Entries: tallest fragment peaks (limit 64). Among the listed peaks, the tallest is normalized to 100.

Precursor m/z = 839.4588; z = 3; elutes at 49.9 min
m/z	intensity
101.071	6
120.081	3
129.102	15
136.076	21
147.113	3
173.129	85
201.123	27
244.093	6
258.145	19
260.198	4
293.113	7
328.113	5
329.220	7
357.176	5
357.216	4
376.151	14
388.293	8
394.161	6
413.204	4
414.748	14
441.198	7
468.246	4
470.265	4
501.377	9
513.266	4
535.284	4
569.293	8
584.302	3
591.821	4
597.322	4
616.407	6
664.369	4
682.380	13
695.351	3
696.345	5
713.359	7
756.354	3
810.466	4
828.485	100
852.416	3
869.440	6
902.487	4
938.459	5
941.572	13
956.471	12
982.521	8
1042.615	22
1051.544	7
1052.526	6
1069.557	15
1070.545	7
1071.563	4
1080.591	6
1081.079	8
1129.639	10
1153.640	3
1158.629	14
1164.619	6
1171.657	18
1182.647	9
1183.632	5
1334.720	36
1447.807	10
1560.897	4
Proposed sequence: TVGVENLDQLIYETIPDDIKLK
Confidence in the match: firm, 99%
Mods: none
Molecular formula: C113H186N26O38
Precursor mass error: +4.9 ppm
Protein match: Glycine dehydrogenase (decarboxylating) (gcvP, F0RED0)
Residues: 24-45
Species: Cellulophaga lytica
Observed mass: 2515.355 Da
Peak assignments:
101.07,imm. Q
129.10,y1-H2O
136.08,imm. Y
147.11,y1
173.13,a2
201.12,b2
244.09,int(EN)
258.15,b3
260.20,y2
293.11,int(YE)
328.11,int(PDD)
329.22,a4
357.18,int(ENL)
357.22,b4
376.15,int(YET-H2O)
388.29,y3
394.16,int(YET)
414.75,y7++
441.20,int(IPDD)
468.25,b5-H2O
470.27,int(LDQL)
501.38,y4
569.29,int(PDDIK)
616.41,y5
682.38,int(PDDIKL)
810.47,y7-H2O
828.49,y7
902.49,y15++
938.46,b9-H2O
941.57,y8
956.47,b9
1042.62,y9
1051.54,b10-H2O
1052.53,b10-NH3
1069.56,b10
1071.56,y18-H2O++
1080.59,y18++
1153.64,y10-H2O
1158.63,y20++
1164.62,b11-H2O
1171.66,y10
1182.65,b11
1334.72,y11
1447.81,y12
1560.90,y13

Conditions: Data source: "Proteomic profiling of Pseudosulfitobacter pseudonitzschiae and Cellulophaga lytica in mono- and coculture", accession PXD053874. Organisms in this study: Cellulophaga lytica and Pseudosulfitobacter pseudonitzschiae. Conditions of this sample: material: cells from agar colonies; medium: RMAR agar (1.2% agar). Digestion of the proteins employed trypsin. The peptide ions were fragmented by HCD; the mass spectrometer was Orbitrap Exploris 480.